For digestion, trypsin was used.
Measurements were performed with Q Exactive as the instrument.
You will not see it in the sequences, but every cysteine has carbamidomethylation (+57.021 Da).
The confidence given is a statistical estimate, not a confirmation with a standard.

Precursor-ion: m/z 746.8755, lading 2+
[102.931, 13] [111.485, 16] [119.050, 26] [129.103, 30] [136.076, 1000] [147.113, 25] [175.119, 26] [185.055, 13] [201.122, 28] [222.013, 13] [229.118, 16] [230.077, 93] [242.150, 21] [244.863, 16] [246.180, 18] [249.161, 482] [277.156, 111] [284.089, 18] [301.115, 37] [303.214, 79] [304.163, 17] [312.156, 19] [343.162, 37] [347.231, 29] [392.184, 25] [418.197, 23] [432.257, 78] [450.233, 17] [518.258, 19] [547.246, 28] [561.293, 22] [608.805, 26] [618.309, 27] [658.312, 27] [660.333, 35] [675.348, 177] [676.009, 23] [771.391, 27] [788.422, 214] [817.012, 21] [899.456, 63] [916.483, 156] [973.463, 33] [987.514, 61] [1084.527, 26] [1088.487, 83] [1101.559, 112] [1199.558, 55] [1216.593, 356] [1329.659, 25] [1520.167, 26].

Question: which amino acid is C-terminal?
K = lysine.

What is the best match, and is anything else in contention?
YLDNAQLNEERK
Reliability: 0.99
Could also be: none found

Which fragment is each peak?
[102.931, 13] [unassigned] [111.485, 16] [unassigned] [119.050, 26] [unassigned] [129.103, 30] [y1-H2O+] [136.076, 1000] [imm Y] [147.113, 25] [y1+] [175.119, 26] [unassigned] [185.055, 13] [unassigned] [201.122, 28] [internal-LD-CO] [222.013, 13] [unassigned] [229.118, 16] [internal-LD] [230.077, 93] [internal-DN] [242.150, 21] [internal-QL] [244.863, 16] [unassigned] [246.180, 18] [unassigned] [249.161, 482] [a2+] [277.156, 111] [b2+] [284.089, 18] [unassigned] [301.115, 37] [internal-DNA] [303.214, 79] [y2+] [304.163, 17] [unassigned] [312.156, 19] [unassigned] [343.162, 37] [internal-LDN] [347.231, 29] [unassigned] [392.184, 25] [b3+] [418.197, 23] [unassigned] [432.257, 78] [y3+] [450.233, 17] [y7-NH3++] [518.258, 19] [unassigned] [547.246, 28] [unassigned] [561.293, 22] [y4+] [608.805, 26] [y10++] [618.309, 27] [unassigned] [658.312, 27] [y5-NH3+] [660.333, 35] [unassigned] [675.348, 177] [y5+] [676.009, 23] [unassigned] [771.391, 27] [y6-NH3+] [788.422, 214] [y6+] [817.012, 21] [unassigned] [899.456, 63] [y7-NH3+] [916.483, 156] [y7+] [973.463, 33] [unassigned] [987.514, 61] [y8+] [1084.527, 26] [y9-NH3+] [1088.487, 83] [unassigned] [1101.559, 112] [y9+] [1199.558, 55] [y10-NH3+] [1216.593, 356] [y10+] [1329.659, 25] [y11+] [1520.167, 26] [unassigned].

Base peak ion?
You are looking at imm Y at m/z 136.076, which corresponds to the immonium ion of tyrosine.

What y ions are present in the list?
y1, y2, y3, y4, y5, y6, y7, y8, y9, y10 and y11.

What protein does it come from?
Cytoplasmic filament protein A (cfpA, Q9RR47, Treponema phagedenis), residues 392 to 403.